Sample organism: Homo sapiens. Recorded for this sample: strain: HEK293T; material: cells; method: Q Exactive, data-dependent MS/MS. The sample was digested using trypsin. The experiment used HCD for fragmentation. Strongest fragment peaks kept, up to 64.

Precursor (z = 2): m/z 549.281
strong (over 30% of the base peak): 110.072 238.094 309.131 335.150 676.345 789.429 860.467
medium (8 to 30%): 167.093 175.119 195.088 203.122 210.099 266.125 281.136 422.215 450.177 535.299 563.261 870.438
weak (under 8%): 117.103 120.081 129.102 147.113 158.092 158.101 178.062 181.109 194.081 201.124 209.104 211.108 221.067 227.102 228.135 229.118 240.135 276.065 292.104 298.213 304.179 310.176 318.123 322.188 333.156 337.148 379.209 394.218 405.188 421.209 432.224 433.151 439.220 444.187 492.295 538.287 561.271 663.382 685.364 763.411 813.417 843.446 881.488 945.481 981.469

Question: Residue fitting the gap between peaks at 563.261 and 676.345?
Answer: Observed difference: 113.084. Matching residue: leucine or isoleucine (L/I). Residue mass: 113.084.

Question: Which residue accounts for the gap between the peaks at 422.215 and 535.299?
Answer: The step is 113.084; leucine or isoleucine (L/I) has residue mass 113.084 and matches it.

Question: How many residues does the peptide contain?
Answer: The peptide has 9 residues.

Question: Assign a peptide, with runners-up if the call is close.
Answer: (carb)-GHALLIDC(cam)R
ID confidence: 99%

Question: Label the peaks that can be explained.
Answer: 175.119 is y1; 335.150 is y2; 450.177 is y3; 563.261 is y4; 676.345 is y5; 789.429 is y6; 860.467 is y7; 238.094 is b2; 309.131 is b3; 422.215 is b4; 535.299 is b5; 763.411 is b7; 158.092 is y1-NH3; 318.123 is y2-NH3; 433.151 is y3-NH3; 843.446 is y7-NH3; 210.099 is a2; 281.136 is a3; 394.218 is a4; 181.109 is internal HA-CO; 201.124 is internal ID-CO; 209.104 is internal HA; 229.118 is internal ID; 276.065 is internal DC(cam); 298.213 is internal ALL; 322.188 is internal HAL; 110.072 is imm(H)

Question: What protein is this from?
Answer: Galactokinase (GALK1, P51570), residues 196 to 204.

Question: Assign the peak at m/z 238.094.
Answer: What appears at m/z 238.094 is b2, namely the first 2 residues (GH), charge 1+.